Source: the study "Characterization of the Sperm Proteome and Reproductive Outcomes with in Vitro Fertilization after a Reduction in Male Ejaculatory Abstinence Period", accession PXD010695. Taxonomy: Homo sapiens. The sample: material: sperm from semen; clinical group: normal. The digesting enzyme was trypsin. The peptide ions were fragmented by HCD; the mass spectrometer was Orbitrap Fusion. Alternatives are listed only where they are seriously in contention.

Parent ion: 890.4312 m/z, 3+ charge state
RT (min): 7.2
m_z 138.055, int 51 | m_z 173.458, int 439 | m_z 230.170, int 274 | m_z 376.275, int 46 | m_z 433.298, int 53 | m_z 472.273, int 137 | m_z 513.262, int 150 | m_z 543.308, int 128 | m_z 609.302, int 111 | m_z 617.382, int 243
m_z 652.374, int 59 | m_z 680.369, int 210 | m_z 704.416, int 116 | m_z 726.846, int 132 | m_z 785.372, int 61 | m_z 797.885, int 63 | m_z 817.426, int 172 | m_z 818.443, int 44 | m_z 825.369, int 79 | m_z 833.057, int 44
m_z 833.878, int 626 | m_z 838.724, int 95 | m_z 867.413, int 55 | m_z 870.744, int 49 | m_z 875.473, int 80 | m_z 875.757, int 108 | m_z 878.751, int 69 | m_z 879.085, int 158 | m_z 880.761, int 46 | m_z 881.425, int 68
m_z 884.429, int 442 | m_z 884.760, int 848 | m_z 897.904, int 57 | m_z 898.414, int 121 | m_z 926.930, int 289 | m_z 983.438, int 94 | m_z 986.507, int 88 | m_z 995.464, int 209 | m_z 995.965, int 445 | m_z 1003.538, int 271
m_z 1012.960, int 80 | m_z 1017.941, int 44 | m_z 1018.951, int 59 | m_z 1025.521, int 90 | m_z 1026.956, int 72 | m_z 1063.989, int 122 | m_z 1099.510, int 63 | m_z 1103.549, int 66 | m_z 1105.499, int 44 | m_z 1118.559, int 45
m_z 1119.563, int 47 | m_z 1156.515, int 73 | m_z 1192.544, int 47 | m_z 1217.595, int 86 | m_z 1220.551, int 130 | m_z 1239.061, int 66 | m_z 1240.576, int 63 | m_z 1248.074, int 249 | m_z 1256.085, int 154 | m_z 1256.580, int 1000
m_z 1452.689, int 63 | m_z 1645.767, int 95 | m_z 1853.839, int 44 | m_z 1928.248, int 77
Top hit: [+229.1629]-GGQAHHGTQNPSQDQGNSPSGK[+229.1629], carrying a sodium ion in place of a proton (+21.982 Da) at an undetermined site
Confidence: 90%
Alternatives: none
Organism: Homo sapiens
Marked peaks: 884.760 -> precursor-17^3; 833.878 -> b14^2; 995.965 -> y17^2 13C; 884.429 -> precursor-18^3; 926.930 -> y16^2; 230.170 -> whole tag; 1003.538 -> y8; 617.382 -> y4; 680.369 -> b5; 995.464 -> y17^2; 817.426 -> b6; 472.273 -> b3; 726.846 -> y12^2; 543.308 -> b4; 1063.989 -> y18^2; 898.414 -> y15^2; 704.416 -> y5; 609.302 -> b10^2; 983.438 -> b17^2; 986.507 -> y8-17; 1217.595 -> b10; 875.473 -> y7; 825.369 -> b14-17^2; 1026.956 -> b18^2; 1103.549 -> b9; 1452.689 -> y12; 1099.510 -> y19^2; 652.374 -> a5; 897.904 -> b15^2; 433.298 -> y2; 376.275 -> y1; 1017.941 -> b18-18^2